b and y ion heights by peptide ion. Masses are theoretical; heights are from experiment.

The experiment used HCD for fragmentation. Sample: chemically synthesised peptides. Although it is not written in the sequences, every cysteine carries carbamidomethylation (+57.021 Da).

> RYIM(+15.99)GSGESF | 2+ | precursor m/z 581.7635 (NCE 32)
> (166.086 : 89.0) y1
> (253.118 : 87.0) y2
> (319.160 : 1.0) b5++
> (320.172 : 5.0) b2
> (362.676 : 2.0) b6++
> (391.187 : 3.0) b7++
> (433.256 : 20.0) b3
> (455.708 : 2.0) b8++
> (499.224 : 3.0) b9++
> (580.291 : 29.0) b4
> (583.236 : 1.0) y6
> (637.313 : 12.0) b5
> (724.345 : 32.0) b6
> (730.271 : 1.0) y7
> (781.366 : 38.0) b7
> (910.409 : 100.0) b8
> (997.441 : 39.0) b9

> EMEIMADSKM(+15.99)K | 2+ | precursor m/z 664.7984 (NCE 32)
> (147.113 : 41.0) y1
> (261.090 : 54.0) b2
> (294.148 : 20.0) y2
> (348.173 : 3.0) y6++
> (390.133 : 69.0) b3
> (413.694 : 12.0) y7++
> (422.243 : 8.0) y3
> (470.236 : 11.0) y8++
> (503.217 : 14.0) b4
> (509.275 : 33.0) y4
> (534.757 : 14.0) y9++
> (600.277 : 11.0) y10++
> (624.302 : 36.0) y5
> (634.258 : 4.0) b5
> (695.339 : 64.0) y6
> (826.380 : 100.0) y7
> (939.464 : 38.0) y8
> (1068.506 : 30.0) y9
> (1199.547 : 3.0) y10

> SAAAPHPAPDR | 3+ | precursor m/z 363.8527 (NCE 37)
> (159.076 : 17.0) b2
> (175.119 : 38.0) y1
> (230.114 : 8.0) b3
> (278.148 : 3.0) y5++
> (290.146 : 1.0) y2
> (346.677 : 6.0) y6++
> (387.199 : 15.0) y3
> (398.203 : 2.0) b5
> (458.236 : 9.0) y4
> (555.289 : 100.0) y5
> (692.347 : 6.0) y6
> (789.400 : 4.0) y7

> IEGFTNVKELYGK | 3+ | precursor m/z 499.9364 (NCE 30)
> (147.113 : 9.0) y1
> (204.134 : 26.0) y2
> (243.134 : 28.0) b2
> (367.198 : 16.0) y3
> (475.769 : 7.0) y8++
> (480.282 : 9.0) y4
> (526.293 : 29.0) y9++
> (599.827 : 12.0) y10++
> (609.324 : 14.0) y5
> (628.338 : 100.0) y11++
> (692.859 : 66.0) y12++
> (737.419 : 26.0) y6
> (836.488 : 10.0) y7
> (889.478 : 4.0) b8
> (950.531 : 15.0) y8
> (1018.520 : 3.0) b9
> (1051.578 : 14.0) y9

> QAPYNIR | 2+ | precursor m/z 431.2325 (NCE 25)
> (175.119 : 4.0) y1
> (200.103 : 11.0) b2
> (288.203 : 5.0) y2
> (331.685 : 95.0) y5++
> (367.203 : 2.0) y6++
> (402.246 : 13.0) y3
> (565.309 : 17.0) y4
> (662.362 : 100.0) y5
> (733.399 : 4.0) y6

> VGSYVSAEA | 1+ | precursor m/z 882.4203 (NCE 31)
> (157.097 : 6.0) b2
> (219.098 : 12.0) y2
> (244.129 : 22.0) b3
> (377.167 : 5.0) y4
> (407.193 : 100.0) b4
> (506.261 : 27.0) b5
> (593.293 : 7.0) b6
> (664.330 : 9.0) b7
> (793.373 : 11.0) b8

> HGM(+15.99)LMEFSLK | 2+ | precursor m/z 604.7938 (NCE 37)
> (147.113 : 91.0) y1
> (195.088 : 100.0) b2
> (260.197 : 41.0) y2
> (293.627 : 12.0) b5++
> (342.123 : 9.0) b3
> (347.229 : 43.0) y3
> (358.149 : 7.0) b6++
> (455.207 : 15.0) b4
> (475.199 : 5.0) b8++
> (494.297 : 34.0) y4
> (507.754 : 7.0) y8++
> (586.248 : 29.0) b5
> (623.340 : 14.0) y5
> (715.290 : 48.0) b6
> (754.380 : 7.0) y6
> (862.359 : 12.0) b7
> (949.391 : 12.0) b8
> (1014.500 : 3.0) y8
> (1062.475 : 2.0) b9
> (1071.521 : 10.0) y9

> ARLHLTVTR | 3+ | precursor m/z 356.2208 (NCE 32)
> (175.119 : 22.0) y1
> (228.146 : 15.0) b2
> (239.648 : 20.0) b4++
> (276.167 : 16.0) y2
> (296.190 : 3.0) b5++
> (341.230 : 8.0) b3
> (346.714 : 3.0) b6++
> (363.716 : 2.0) y6++
> (375.235 : 33.0) y3
> (476.283 : 91.0) y4
> (478.288 : 100.0) b4
> (589.367 : 19.0) y5
> (591.373 : 3.0) b5

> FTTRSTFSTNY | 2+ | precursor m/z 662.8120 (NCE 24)
> (182.081 : 32.0) y1
> (249.123 : 14.0) b2
> (296.124 : 68.0) y2
> (397.172 : 19.0) y3
> (421.214 : 3.0) b7++
> (464.730 : 10.0) b8++
> (484.204 : 22.0) y4
> (488.230 : 3.0) y8++
> (515.254 : 7.0) b9++
> (572.275 : 49.0) b10++
> (589.278 : 2.0) y10++
> (593.304 : 7.0) b5
> (631.272 : 17.0) y5
> (694.352 : 29.0) b6
> (732.320 : 2.0) y6
> (841.420 : 87.0) b7
> (928.452 : 64.0) b8
> (975.453 : 4.0) y8
> (1029.500 : 100.0) b9
> (1076.501 : 17.0) y9
> (1143.543 : 43.0) b10
> (1177.548 : 4.0) y10

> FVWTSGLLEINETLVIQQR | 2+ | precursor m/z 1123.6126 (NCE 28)
> (175.119 : 8.0) y1
> (247.144 : 8.0) b2
> (303.178 : 21.0) y2
> (431.236 : 89.0) y3
> (433.223 : 13.0) b3
> (544.320 : 71.0) y4
> (643.389 : 43.0) y5
> (756.473 : 12.0) y6
> (791.409 : 40.0) b7
> (857.520 : 31.0) y7
> (904.493 : 24.0) b8
> (986.563 : 36.0) y8
> (1000.544 : 26.0) y17++
> (1033.535 : 35.0) b9
> (1100.606 : 100.0) y9
> (1213.690 : 71.0) y10
> (1342.733 : 100.0) y11
> (1455.817 : 80.0) y12
> (1625.922 : 31.0) y14
> (1712.954 : 10.0) y15

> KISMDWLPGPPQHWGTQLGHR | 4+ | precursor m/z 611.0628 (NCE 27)
> (175.119 : 4.0) y1
> (369.199 : 3.0) y3
> (381.186 : 2.0) b6++
> (471.909 : 8.0) y12+++
> (482.283 : 2.0) y4
> (514.765 : 1.0) b9++
> (523.267 : 50.0) y14+++
> (546.278 : 1.0) y9++
> (575.286 : 6.0) b5
> (611.303 : 28.0) b16+++
> (611.818 : 3.0) b11++
> (658.834 : 5.0) y11++
> (707.360 : 22.0) y12++
> (735.871 : 14.0) y13++
> (761.365 : 32.0) b6
> (768.411 : 4.0) y7
> (784.397 : 100.0) y14++
> (874.449 : 16.0) b7
> (954.490 : 2.0) y8
> (1028.523 : 1.0) b9

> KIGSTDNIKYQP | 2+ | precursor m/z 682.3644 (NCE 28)
> (116.071 : 20.0) y1
> (242.186 : 12.0) b2
> (244.129 : 10.0) y2
> (299.208 : 3.0) b3
> (386.240 : 3.0) b4
> (407.193 : 4.0) y3
> (487.287 : 2.0) b5
> (535.287 : 16.0) y4
> (560.803 : 21.0) b10++
> (602.314 : 21.0) b6
> (618.317 : 2.0) y11++
> (624.833 : 100.0) b11++
> (648.372 : 2.0) y5
> (716.357 : 9.0) b7
> (762.414 : 4.0) y6
> (829.441 : 48.0) b8
> (877.441 : 2.0) y7
> (957.536 : 28.0) b9
> (978.489 : 3.0) y8
> (1120.600 : 21.0) b10
> (1122.543 : 13.0) y10
> (1235.627 : 4.0) y11
> (1248.658 : 7.0) b11

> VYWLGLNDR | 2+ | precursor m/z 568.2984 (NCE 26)
> (175.119 : 3.0) y1
> (263.139 : 26.0) b2
> (404.189 : 11.0) y3
> (437.233 : 17.0) y7++
> (449.218 : 32.0) b3
> (517.273 : 9.0) y4
> (518.764 : 4.0) y8++
> (562.302 : 6.0) b4
> (574.294 : 100.0) y5
> (619.324 : 1.0) b5
> (687.378 : 53.0) y6
> (873.458 : 81.0) y7
> (1036.521 : 6.0) y8